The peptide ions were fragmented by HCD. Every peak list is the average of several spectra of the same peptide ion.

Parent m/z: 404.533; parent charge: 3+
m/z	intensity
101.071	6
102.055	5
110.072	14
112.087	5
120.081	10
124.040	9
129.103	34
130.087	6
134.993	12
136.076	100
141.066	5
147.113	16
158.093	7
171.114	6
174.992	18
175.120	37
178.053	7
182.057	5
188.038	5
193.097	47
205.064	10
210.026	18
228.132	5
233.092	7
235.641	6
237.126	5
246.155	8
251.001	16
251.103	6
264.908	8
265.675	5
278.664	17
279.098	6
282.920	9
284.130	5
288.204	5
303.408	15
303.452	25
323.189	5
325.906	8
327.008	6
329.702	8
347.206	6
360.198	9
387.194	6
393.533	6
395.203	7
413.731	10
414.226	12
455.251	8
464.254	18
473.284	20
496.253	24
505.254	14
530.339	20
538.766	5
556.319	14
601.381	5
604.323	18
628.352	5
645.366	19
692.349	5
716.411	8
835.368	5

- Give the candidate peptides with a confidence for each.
  GYM[+15.9949]QDKLNAR (confident, 99%)

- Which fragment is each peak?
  {"imm. Q": 101.071, "imm. R-NH3": 112.087, "imm. Y": 136.076, "y1-NH3": 158.093, "y1": 175.120, "a2": 193.097, "y2": 246.155, "y3": 360.198, "y7-H2O++": 413.731, "y7-NH3++": 414.226, "y8-CH4SO++": 464.254, "y4": 473.284, "y8++": 496.253, "y5": 601.381, "y6": 716.411, "b7-NH3": 835.368}

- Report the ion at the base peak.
  m/z 136.076 is due to imm. Y, that is, the immonium ion of tyrosine.